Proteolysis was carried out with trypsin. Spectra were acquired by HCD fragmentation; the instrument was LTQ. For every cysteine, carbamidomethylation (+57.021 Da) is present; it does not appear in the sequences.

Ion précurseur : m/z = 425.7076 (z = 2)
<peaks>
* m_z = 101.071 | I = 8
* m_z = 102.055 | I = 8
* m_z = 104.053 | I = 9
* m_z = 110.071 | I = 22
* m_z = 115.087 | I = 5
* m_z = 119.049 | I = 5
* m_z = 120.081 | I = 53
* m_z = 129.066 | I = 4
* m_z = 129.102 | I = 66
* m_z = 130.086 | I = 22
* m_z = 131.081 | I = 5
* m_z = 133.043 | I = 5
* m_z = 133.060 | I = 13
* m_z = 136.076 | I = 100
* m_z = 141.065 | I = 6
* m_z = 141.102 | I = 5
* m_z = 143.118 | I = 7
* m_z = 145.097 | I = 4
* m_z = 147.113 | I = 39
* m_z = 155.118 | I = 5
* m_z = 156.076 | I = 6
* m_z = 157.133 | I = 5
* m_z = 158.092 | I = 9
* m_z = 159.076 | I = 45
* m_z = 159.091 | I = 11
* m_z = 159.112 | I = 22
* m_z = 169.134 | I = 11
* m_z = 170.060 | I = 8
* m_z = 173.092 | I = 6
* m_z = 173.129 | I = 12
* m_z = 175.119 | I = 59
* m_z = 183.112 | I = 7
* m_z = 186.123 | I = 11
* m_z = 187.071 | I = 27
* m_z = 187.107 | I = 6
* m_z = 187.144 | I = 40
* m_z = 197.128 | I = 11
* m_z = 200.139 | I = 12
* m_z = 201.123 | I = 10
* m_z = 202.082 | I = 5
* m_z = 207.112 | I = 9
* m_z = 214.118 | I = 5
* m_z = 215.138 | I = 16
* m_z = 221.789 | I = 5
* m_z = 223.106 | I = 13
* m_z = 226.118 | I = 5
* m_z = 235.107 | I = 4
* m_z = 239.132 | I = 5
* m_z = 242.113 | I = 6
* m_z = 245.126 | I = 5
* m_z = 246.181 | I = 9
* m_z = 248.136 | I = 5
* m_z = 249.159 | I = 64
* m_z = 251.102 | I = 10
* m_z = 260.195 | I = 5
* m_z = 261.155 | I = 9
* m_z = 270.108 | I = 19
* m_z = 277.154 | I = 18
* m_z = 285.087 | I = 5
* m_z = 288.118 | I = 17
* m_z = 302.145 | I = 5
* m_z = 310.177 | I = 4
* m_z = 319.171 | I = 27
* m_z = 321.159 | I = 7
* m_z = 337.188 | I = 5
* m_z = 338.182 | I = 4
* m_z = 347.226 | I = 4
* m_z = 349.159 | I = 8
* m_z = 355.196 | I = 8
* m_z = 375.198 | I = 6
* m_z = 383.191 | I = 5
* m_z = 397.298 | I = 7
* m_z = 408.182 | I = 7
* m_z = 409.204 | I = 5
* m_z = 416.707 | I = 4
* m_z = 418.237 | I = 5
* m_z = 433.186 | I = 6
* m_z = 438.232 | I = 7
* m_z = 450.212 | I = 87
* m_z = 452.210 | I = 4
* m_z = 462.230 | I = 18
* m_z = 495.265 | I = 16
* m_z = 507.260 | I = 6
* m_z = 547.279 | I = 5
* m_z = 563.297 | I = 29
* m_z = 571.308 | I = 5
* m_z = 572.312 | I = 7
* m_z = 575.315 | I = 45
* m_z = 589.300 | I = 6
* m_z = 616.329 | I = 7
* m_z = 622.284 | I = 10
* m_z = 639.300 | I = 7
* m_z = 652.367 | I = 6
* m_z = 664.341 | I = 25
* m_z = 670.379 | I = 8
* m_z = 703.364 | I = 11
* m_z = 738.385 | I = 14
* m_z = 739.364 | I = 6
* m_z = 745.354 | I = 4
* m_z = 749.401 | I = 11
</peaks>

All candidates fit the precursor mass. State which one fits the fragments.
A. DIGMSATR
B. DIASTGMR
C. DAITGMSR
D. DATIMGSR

Option D. b and y ions matched: 1 for A, 1 for B, 4 for C and 7 for D.

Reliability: firm, 98%
Peak identities: 175.12 is y1, 319.17 is y3, 450.21 is y4, 563.30 is y5, 664.34 is y6, 187.07 is b2, 288.12 is b3, 158.09 is y1-NH3, 245.13 is y2-NH3, 302.15 is y3-NH3, 433.19 is y4-NH3, 270.11 is b3-H2O, 383.19 is b4-H2O, 159.08 is a2, 416.71 is p-H2O++, 104.05 is imm M